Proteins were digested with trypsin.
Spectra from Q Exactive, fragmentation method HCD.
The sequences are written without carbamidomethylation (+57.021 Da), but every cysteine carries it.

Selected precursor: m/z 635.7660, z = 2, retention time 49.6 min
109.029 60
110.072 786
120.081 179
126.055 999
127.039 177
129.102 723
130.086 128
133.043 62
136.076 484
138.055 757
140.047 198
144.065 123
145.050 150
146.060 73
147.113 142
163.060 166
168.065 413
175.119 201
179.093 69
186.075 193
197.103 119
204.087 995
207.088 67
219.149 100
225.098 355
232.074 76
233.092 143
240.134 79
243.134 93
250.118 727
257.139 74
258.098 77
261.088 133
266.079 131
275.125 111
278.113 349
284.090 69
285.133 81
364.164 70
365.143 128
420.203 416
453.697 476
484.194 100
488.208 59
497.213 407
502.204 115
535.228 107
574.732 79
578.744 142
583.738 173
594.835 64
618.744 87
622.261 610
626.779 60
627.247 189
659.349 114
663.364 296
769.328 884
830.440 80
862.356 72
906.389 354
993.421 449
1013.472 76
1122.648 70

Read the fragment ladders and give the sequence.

The uncharged mass of the precursor at m/z 635.7660 (2+) is 1269.517 Da.

In the y series, reading runs from the C-terminus and begins at water plus a proton (19.018):
y1 175.119: +156.101 = R
y3 420.203: +245.084 = a gap, perhaps M + N
y4 535.228: +115.025 = D
y5 622.261: +87.033 = S
y6 769.328: +147.067 = F
y7 906.389: +137.061 = H
y8 993.421: +87.032 = S
From the final y ion to the full peptide (MH+): 277.10 = a gap, perhaps N + Y

b series from the N-terminal end, starting value H+ (1.007):
b2 278.113: +277.106 = a gap, perhaps N + Y
b3 365.143: +87.030 = S
b4 502.204: +137.061 = H

Result: [gap 277.106]SHFSD[gap 245.084]R, incomplete where a mass is shown.

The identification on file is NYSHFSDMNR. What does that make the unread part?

Gap 277.106 -> NY (277.106)
Gap 245.084 -> MN (245.083)
Its calculated mass is 1269.520 Da, and the precursor gives 1269.517.

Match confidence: 99%
Fragment matches: 175.119 is y1; 420.203 is y3; 535.228 is y4; 622.261 is y5; 769.328 is y6; 906.389 is y7; 453.697 is y7^2; 993.421 is y8; 497.213 is y8^2; 578.744 is y9^2; 278.113 is b2; 365.143 is b3; 502.204 is b4; 488.208 is y8-H2O^2; 261.088 is b2-NH3; 484.194 is b4-H2O; 250.118 is a2; 627.247 is prec-NH3^2; 197.103 is internal-SH-CO; 207.088 is internal-SH-H2O; 225.098 is internal-SH; 257.139 is internal-HF-CO; 285.133 is internal-HF; 110.072 is imm. H; 120.081 is imm. F; 136.076 is imm. Y